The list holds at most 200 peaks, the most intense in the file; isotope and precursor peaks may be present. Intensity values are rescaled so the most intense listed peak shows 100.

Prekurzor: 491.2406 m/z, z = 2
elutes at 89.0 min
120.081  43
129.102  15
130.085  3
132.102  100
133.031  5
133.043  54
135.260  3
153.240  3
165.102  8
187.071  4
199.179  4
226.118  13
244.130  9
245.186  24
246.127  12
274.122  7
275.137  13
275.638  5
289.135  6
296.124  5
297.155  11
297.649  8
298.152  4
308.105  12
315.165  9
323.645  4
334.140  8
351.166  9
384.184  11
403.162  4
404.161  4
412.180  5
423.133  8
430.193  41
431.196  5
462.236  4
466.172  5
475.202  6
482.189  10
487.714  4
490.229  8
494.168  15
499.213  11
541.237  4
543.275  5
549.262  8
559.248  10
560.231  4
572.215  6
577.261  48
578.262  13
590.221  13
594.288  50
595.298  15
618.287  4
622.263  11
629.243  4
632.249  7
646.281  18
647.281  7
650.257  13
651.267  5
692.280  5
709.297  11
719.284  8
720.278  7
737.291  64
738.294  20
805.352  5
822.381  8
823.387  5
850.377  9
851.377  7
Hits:
  DKADFC(+57.02)II [very strong, 99%]
PTMs: carbamidomethylation on C6; Intensity explained: 65%; Cleavages seen: 6 of 7; Order taken from the database: D1-K2
Peaks accounted for: 132.102 -> y1, 737.291 -> b6, 133.043 -> Imm-C(cam), 577.261 -> b5, 120.081 -> Imm-F, 430.193 -> b4, 245.186 -> y2, 738.294 -> b6 isotope, 494.168 -> int(ADFC(+57.02)), 578.262 -> b5 isotope, 226.118 -> b2-H2O, 308.105 -> int(FC(+57.02)), 246.127 -> int(C(+57.02)I-CO), 709.297 -> a6, 297.155 -> b3-H2O, 559.248 -> b5-H2O, 315.165 -> b3, 850.377 -> b7, 244.130 -> b2, 719.284 -> b6-H2O, 549.262 -> a5, 822.381 -> a7, 423.133 -> int(DFC(+57.02)), 334.140 -> int(ADF), 274.122 -> int(C(+57.02)I), 851.377 -> b7 isotope, 289.135 -> b5²⁺, 412.180 -> b4-H2O, 823.387 -> a7 isotope, 431.196 -> b4 isotope, 187.071 -> int(AD), 560.231 -> b5-NH3, 462.236 -> int(KADF)

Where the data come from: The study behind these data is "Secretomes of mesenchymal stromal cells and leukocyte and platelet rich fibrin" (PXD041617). The sample was obtained from Homo sapiens. Conditioned media (48 h supplement-free culture or L-PRF), 3 kDa ultrafiltration, BCA assay, 10 µg protein trypsin digested; 0.5 µg peptides on Ultimate 3000 nano-LC with Orbitrap Exploris 480, label-free quantitation. Conditions of this sample: material: L-PRF conditioned medium; extract: conditioned medium, 3 kDa ultrafiltration. Proteins were subjected to digestion with trypsin. For these spectra the fragmentation method was HCD.